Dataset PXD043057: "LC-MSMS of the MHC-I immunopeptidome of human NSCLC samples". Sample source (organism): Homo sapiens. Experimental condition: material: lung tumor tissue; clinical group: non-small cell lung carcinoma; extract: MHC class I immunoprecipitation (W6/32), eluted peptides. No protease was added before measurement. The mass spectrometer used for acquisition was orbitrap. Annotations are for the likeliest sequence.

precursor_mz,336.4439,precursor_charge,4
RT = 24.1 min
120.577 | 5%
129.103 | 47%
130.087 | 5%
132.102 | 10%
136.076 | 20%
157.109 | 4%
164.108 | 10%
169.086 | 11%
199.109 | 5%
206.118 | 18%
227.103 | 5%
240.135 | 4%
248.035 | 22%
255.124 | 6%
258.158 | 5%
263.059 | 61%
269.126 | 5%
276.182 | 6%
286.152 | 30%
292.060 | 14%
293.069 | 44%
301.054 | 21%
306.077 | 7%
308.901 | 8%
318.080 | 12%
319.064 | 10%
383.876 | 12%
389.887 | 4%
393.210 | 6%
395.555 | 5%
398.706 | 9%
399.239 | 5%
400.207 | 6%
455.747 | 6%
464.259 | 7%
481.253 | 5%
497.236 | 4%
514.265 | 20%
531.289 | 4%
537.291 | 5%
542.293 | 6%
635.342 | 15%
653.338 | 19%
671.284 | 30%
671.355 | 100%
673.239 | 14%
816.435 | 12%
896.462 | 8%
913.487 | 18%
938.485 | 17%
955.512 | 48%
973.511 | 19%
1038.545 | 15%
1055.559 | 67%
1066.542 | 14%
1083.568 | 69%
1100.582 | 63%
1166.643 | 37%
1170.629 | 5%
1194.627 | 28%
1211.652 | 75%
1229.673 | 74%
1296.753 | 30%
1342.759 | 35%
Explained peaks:
132.102 → y1+ +L
286.152 → b2+ +RE
399.239 → b3+ +L
514.265 → b4+ +D
400.207 → b6++ +RE
955.512 → b7+ +R
1083.568 → b8+ +Q
542.293 → b8++
1211.652 → b9+ +K
464.259 → y7-NH3++
269.126 → b2-NH3+
497.236 → b4-NH3+
653.338 → b5-NH3+
938.485 → b7-NH3+
1066.542 → b8-NH3+
1194.627 → b9-NH3+
258.158 → a2+
1342.759 → p+
Ranking:
#1 RELDRERQKL (confidence 99%)
Molecular formula: C55H99N21O18 | Mass error: -0.9 ppm | Share of listed intensity explained: 31% | Cleavages seen: 7 of 9 | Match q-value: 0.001 | Species: Homo sapiens | Observed mass: 1341.746 Da | Residues whose order the peaks leave open: R1-E2, R5-E6